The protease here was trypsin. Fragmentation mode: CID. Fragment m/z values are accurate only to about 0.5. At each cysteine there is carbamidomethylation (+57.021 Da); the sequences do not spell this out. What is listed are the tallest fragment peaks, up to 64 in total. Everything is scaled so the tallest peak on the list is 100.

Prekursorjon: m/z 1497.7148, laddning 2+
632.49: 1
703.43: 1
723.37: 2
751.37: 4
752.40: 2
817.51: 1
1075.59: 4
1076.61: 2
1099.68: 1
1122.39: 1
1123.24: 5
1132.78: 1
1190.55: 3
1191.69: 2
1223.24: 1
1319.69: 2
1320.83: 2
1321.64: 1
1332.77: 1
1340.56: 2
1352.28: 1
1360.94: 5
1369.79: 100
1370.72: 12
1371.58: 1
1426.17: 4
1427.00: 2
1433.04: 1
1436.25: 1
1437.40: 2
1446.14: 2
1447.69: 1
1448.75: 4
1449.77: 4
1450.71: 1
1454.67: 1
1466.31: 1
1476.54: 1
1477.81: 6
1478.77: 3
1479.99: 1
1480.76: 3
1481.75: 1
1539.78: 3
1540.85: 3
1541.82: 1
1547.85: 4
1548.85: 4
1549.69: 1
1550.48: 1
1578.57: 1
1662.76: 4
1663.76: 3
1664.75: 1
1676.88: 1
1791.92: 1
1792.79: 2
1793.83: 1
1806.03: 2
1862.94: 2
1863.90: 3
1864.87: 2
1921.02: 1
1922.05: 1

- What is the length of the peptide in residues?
  Its length is 30 residues.

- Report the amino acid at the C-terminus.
  Arginine, i.e. R.

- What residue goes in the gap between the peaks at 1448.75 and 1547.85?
  The peaks are 99.10 apart, matching valine (V) with residue mass 99.07.

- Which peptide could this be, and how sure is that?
  SGLPPVAEPGGGIAEDVEEDEENASVSALR (confidence 99%)

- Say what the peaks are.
  1075.59: y10
1190.55: y11
1448.75: y13
1547.85: y14
1662.76: y15
751.37: b8
752.40: b8 13C
1076.61: y10 13C
1191.69: y11 13C
1449.77: y13 13C
1548.85: y14 13C
1663.76: y15 13C

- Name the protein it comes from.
  Calponin-homology (CH) domain-containing protein (CHLRE_17g720500v5, A0A2K3CQA4), residues 356 to 385.

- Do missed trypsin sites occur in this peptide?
  No, none.